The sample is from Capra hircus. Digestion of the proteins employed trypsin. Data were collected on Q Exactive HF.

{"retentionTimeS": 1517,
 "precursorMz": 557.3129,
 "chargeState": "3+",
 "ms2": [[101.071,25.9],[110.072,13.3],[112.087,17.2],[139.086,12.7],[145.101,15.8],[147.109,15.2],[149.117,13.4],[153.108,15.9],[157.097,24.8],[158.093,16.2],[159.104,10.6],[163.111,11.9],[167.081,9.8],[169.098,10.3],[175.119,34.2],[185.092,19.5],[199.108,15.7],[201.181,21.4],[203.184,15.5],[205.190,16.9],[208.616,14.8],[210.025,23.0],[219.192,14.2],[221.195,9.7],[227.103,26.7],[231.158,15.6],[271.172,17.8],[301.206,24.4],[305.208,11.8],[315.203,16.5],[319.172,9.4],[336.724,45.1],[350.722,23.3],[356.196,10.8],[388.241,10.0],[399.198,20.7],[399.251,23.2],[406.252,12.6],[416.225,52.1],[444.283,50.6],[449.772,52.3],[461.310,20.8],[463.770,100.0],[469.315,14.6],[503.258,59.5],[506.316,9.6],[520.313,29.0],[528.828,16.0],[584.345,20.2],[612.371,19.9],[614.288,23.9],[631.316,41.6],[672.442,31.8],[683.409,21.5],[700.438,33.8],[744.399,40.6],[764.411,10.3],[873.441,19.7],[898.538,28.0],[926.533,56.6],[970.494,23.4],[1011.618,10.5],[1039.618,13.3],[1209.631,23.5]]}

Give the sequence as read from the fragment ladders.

The precursor ion (m/z 557.3129, charge 3+) has a neutral mass of 1668.917 Da.

y-ion ladder, read starting at the C-terminus, from H2O plus a proton (19.018):
y1 175.119: +156.101 = R
y3 319.172: +144.053 = perhaps G + S (order unknown)
y4 416.225: +97.053 = P
y5 503.258: +87.033 = S
y6 631.316: +128.058 = Q
y7 744.399: +113.083 = L/I
y8 873.441: +129.042 = E
y9 970.494: +97.053 = P
y ion 1209.631: +239.137 = residues not identified by this step
From the last y ion to the whole peptide (MH+): 460.29 = R with the terminal +304.21

Reading the b ions from the N-terminus, with a proton (1.007) as the start:
b1 461.310: +460.303 = R with the terminal +304.21
b ion 700.438: +239.128 = residues not identified by this step
b ion 926.533: +226.095 = perhaps E + P (order unknown)
b ion 1039.618: +113.085 = L/I

What the steps support is (itraq8)-R[gap 239.128]PELQSP[gap 144.053]R; they leave the rest open. Any L could be I.

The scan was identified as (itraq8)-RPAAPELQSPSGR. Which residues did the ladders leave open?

Gap 239.128 -> PAA (239.127)
Gap 144.053 -> SG (144.053)
Whole peptide: calculated 1668.921 Da, measured 1668.917.

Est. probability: 99%
Peak annotations: Q immonium 101.07, R-NH3 immonium 112.09, int. SP-CO 157.10, y_1-NH3+ 158.09, int. SP-H2O 167.08, int. PA 169.10, y_1+ 175.12, int. SP 185.09, int. PE-CO 199.11, y_4++ 208.62, int. PE 227.10, b_1++ 231.16, b_2-NH3++ 271.17, b_3++ 315.20, y_3+ 319.17, b_4++ 350.72, y_4-NH3+ 399.20, b_5++ 399.25, y_4+ 416.23, b_1+ 461.31, b_6++ 463.77, y_5+ 503.26, b_7++ 520.31, b_8++ 584.35, b_3-NH3+ 612.37, y_6-NH3+ 614.29, y_6+ 631.32, a_4+ 672.44, b_4-NH3+ 683.41, b_4+ 700.44, y_7+ 744.40, y_8+ 873.44, a_6+ 898.54, b_6+ 926.53, y_9+ 970.49, a_7+ 1011.62, b_7+ 1039.62, y_12+ 1209.63